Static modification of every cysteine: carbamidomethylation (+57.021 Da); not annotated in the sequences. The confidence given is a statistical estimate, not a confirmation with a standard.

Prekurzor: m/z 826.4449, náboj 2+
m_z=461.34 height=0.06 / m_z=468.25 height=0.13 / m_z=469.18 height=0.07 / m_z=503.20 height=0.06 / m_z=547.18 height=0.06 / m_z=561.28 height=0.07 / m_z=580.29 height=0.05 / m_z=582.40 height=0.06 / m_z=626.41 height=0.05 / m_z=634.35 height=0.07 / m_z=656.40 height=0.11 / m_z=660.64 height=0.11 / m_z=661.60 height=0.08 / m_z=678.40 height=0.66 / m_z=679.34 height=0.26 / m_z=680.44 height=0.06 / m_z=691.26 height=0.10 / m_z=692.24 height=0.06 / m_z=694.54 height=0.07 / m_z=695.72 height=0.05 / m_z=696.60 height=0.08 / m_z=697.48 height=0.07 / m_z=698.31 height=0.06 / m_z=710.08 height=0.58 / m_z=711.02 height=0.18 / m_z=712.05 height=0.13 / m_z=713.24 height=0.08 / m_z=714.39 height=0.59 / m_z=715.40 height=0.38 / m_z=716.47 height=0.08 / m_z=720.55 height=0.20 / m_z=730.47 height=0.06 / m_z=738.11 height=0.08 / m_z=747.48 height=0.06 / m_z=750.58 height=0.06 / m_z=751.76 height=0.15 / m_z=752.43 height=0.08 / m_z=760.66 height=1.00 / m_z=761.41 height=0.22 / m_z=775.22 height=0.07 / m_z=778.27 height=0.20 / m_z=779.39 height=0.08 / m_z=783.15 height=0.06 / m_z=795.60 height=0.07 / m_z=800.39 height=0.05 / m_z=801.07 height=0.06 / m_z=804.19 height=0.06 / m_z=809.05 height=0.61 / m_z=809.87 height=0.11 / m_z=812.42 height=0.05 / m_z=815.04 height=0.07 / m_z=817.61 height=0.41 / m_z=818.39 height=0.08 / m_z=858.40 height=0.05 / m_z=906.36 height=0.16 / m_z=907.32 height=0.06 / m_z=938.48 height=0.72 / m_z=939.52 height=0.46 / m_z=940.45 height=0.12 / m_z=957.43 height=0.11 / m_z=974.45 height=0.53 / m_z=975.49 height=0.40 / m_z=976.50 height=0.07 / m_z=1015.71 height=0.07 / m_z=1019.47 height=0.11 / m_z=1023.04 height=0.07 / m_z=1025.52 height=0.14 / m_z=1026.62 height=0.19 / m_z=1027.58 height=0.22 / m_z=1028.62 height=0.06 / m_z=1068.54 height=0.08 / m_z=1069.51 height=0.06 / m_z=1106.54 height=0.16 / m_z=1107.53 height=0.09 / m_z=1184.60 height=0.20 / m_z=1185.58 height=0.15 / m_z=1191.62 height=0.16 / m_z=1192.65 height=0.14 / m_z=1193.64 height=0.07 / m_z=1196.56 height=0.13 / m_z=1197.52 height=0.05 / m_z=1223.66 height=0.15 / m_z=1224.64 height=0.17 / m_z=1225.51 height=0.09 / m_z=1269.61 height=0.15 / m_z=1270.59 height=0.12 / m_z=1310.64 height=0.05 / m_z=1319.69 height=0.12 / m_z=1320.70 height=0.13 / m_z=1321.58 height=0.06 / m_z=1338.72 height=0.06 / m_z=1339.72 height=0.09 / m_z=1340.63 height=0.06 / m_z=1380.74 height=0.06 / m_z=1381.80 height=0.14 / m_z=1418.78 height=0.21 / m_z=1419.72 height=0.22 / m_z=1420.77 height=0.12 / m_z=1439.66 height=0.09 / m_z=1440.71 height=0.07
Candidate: DRPVPIPYPGVQVTN, very high
Modified residues: none
Chemical formula: C75H118N20O22
Calculated mass: 1650.8730 Da
Error: +1.4 ppm
Explained intensity: 47%
Bond coverage: 8 of 14
Protein: NAD-dependent epimerase/dehydratase domain-containing protein (KP509_26G018800, A0A8T2RKH5)
Position in protein: 271-285
Species: Ceratopteris richardii
Specificity: one end was not made by the enzyme
Residues whose order the peaks leave open: D1-R2, P3-V4, P5-I6, P7-Y8, P9-V11
Peak assignments:
mz,ion
461.34,y4
714.39,y7
974.45,y9
1184.60,y11
1380.74,y13
468.25,b4
678.40,b6
938.48,b8
1191.62,b11
1319.69,b12
1418.78,b13
710.08,b13++
760.66,b14++
957.43,y9-NH3
547.18,b5-H2O
817.61,precursor-H2O++
679.34,b6 M+1
939.52,b8 M+1
975.49,y9 M+1
1185.58,y11 M+1
1192.65,b11 M+1
1419.72,b13 M+1

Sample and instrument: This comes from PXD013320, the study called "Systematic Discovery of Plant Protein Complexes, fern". organism=Ceratopteris richardii. Proteins were subjected to digestion with trypsin. Acquisition was done on Orbitrap Fusion. Fragments were measured at unit resolution, so match them within 0.5 m/z.